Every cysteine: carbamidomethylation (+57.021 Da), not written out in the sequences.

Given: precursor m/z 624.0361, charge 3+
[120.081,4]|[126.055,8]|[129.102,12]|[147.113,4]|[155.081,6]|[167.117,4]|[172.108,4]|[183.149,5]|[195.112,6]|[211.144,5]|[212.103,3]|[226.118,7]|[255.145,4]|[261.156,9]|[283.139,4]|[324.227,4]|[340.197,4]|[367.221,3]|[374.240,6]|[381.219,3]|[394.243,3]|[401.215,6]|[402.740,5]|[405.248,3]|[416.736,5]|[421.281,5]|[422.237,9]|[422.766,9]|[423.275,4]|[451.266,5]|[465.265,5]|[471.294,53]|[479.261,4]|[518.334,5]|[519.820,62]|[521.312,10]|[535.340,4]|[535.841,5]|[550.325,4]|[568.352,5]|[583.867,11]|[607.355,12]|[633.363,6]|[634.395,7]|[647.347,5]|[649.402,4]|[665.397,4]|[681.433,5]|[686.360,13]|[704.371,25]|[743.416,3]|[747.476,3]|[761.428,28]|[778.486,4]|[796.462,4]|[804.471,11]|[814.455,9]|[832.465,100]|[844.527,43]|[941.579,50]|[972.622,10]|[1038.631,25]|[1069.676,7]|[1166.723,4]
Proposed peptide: KGPGPLGPGAPPPLLFLNK - very strong, 99%
Chemical formula: C90H144N22O21 | Bond coverage: 12 of 18 | Protein match: Reticulon-1 (RTN1, Q16799) | Protein positions: 568-586 | Protein's organism: Homo sapiens
Peak labels:
[120.081,4] <immonium F>|[126.055,8] <n/a>|[129.102,12] <y1-H2O+>|[147.113,4] <y1+>|[155.081,6] <internal-GP>|[167.117,4] <internal-PP-CO>|[172.108,4] <n/a>|[183.149,5] <internal-PL-CO>|[195.112,6] <internal-PP>|[211.144,5] <internal-PL>|[212.103,3] <internal-GPG>|[226.118,7] <internal-PGA>|[255.145,4] <n/a>|[261.156,9] <y2+>|[283.139,4] <internal-GPGA>|[324.227,4] <internal-PLL>|[340.197,4] <b4+>|[367.221,3] <n/a>|[374.240,6] <y3+>|[381.219,3] <b9++>|[394.243,3] <n/a>|[401.215,6] <n/a>|[402.740,5] <n/a>|[405.248,3] <internal-PPPL>|[416.736,5] <b10++>|[421.281,5] <internal-PPLL>|[422.237,9] <internal-PGPLG>|[422.766,9] <y7++>|[423.275,4] <n/a>|[451.266,5] <n/a>|[465.265,5] <b11++>|[471.294,53] <y8++>|[479.261,4] <n/a>|[518.334,5] <internal-PPPLL>|[519.820,62] <y9++>|[521.312,10] <y4+>|[535.340,4] <n/a>|[535.841,5] <n/a>|[550.325,4] <n/a>|[568.352,5] <internal-PPLLF>|[583.867,11] <n/a>|[607.355,12] <b7+>|[633.363,6] <n/a>|[634.395,7] <y5+>|[647.347,5] <n/a>|[649.402,4] <n/a>|[665.397,4] <internal-PPPLLF>|[681.433,5] <internal-PPLLFL>|[686.360,13] <n/a>|[704.371,25] <n/a>|[743.416,3] <b9-H2O+>|[747.476,3] <y6+>|[761.428,28] <b9+>|[778.486,4] <n/a>|[796.462,4] <n/a>|[804.471,11] <a10+>|[814.455,9] <b10-H2O+>|[832.465,100] <b10+>|[844.527,43] <y7+>|[941.579,50] <y8+>|[972.622,10] <n/a>|[1038.631,25] <y9+>|[1069.676,7] <n/a>|[1166.723,4] <n/a>

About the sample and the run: The sample was prepared from Homo sapiens. The method of fragmentation was HCD.